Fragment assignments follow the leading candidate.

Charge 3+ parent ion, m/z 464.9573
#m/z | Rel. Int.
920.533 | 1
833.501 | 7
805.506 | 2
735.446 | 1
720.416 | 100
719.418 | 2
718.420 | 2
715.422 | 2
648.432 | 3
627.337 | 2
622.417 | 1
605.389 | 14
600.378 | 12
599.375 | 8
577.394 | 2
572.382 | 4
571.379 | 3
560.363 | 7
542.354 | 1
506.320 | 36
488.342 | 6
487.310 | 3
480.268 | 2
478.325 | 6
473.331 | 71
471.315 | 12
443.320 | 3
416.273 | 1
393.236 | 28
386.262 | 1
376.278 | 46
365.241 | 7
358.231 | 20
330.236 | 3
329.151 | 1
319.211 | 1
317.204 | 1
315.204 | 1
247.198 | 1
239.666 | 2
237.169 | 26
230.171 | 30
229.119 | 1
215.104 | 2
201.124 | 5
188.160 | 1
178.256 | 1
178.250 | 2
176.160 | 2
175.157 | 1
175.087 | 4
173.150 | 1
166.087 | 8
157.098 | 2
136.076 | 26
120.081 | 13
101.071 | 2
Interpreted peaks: y1 +K(tmt) 376.278, y2 +P 473.331, y2^2+ 237.169, y3 +S 560.363, b1 +(tmt)-Y 393.236, b2 +I 506.320, b3 +V 605.389, b4 +D 720.416, b5 +L 833.501, b6 +S 920.533, y3-18 542.354, a1 365.241, a2 478.325, a3 577.394, a5 805.506, internal LS 201.124, internal VD 215.104, internal DL 229.119, imm(Y) 136.076, intact tag 230.171
Best candidate: (tmt)-YIVDLSPK(tmt) [high]
Mods: a TMT 6/10/11-plex tag on the N-terminus and a TMT 6/10/11-plex tag on K8
Chemical formula: C60[13C]8H111N11[15N]2O17
Precursor error: +5.1 ppm
Share of listed intensity explained: 75%
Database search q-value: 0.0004
Protein match: Nicotinate phosphoribosyltransferase (Dhaf_0797, B8FWX4)
Protein positions: 452-459
Protein's organism: Desulfitobacterium hafniense
Residues the ladder does not order: none

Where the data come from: Sample: Desulfitobacterium hafniense DCB-2. Sample conditions: strain: DCB-2; material: cells; extract: OFF-Gel peptide fraction; fraction: 06. The enzyme used for digestion was trypsin. Spectra were acquired by HCD fragmentation; the instrument was Orbitrap Fusion Lumos.